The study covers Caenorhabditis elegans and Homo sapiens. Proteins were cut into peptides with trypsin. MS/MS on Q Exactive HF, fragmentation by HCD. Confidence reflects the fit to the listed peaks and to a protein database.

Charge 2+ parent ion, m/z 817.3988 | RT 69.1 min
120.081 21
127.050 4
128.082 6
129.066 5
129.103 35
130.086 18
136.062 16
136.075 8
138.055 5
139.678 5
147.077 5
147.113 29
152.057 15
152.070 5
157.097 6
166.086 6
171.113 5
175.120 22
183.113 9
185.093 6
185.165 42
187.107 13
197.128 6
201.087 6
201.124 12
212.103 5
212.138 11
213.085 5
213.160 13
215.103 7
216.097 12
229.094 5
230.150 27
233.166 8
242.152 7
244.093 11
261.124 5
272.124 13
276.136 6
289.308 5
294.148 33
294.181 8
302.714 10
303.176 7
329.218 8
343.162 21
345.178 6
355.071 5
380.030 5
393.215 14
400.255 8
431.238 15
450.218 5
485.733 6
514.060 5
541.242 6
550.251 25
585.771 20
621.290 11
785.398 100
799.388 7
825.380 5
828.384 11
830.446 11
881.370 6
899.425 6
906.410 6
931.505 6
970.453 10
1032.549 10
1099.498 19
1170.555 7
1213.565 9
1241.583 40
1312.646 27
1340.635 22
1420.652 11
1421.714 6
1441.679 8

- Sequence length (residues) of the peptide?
  Peptide length = 15 residues.

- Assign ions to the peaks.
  {"147.113": "y(1) +K", "294.148": "y(2) +M(ox)", "393.215": "y(3) +V", "828.384": "b(7)", "899.425": "b(8) +A", "450.218": "b(8)^2+", "970.453": "b(9) +A", "485.733": "b(9)^2+", "1099.498": "b(10) +E", "550.251": "b(10)^2+", "1170.555": "b(11) +A", "585.771": "b(11)^2+", "1241.583": "b(12) +A", "621.290": "b(12)^2+", "1340.635": "b(13) +V", "129.103": "y(1)-H2O", "130.086": "y(1)-NH3", "230.150": "y(2)-CH4SO", "276.136": "y(2)-H2O", "329.218": "y(3)-CH4SO", "400.255": "y(4)-CH4SO", "541.242": "b(10)-H2O^2+", "201.124": "a(2)", "1312.646": "a(13)", "785.398": "prec-CH4SO^2+", "242.152": "int AAV", "272.124": "int AAE", "343.162": "int AAEA"}

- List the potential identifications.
  DLQERADAAEAAVM(ox)K
Est. probability: 0.99
Could also be: none in contention